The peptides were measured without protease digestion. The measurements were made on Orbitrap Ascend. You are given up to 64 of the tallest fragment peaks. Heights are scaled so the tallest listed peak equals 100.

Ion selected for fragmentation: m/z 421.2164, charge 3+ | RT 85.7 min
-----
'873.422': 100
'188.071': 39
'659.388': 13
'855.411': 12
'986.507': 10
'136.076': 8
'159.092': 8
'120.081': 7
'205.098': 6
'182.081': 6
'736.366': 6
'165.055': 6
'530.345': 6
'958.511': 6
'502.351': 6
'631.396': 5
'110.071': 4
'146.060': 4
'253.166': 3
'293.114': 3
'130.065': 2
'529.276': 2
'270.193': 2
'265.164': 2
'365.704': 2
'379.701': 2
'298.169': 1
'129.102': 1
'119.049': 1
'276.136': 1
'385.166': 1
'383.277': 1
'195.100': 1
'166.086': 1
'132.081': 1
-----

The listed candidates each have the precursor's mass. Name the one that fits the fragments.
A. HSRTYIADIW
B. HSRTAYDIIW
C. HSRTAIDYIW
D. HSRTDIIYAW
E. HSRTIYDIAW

The peptide is HSRTIYDIAW (E). Matched b and y ions per candidate: 3 for A, 2 for B, 2 for C, 4 for D and 7 for E.

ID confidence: secure
Assigned peaks: 205.098 y1, 276.136 y2, 298.169 b5^2, 379.701 b6^2, 873.422 b7, 986.507 b8, 529.276 b9^2, 855.411 b7-H2O, 958.511 a8, 110.071 Imm-H, 136.076 Imm-Y, 159.092 Imm-W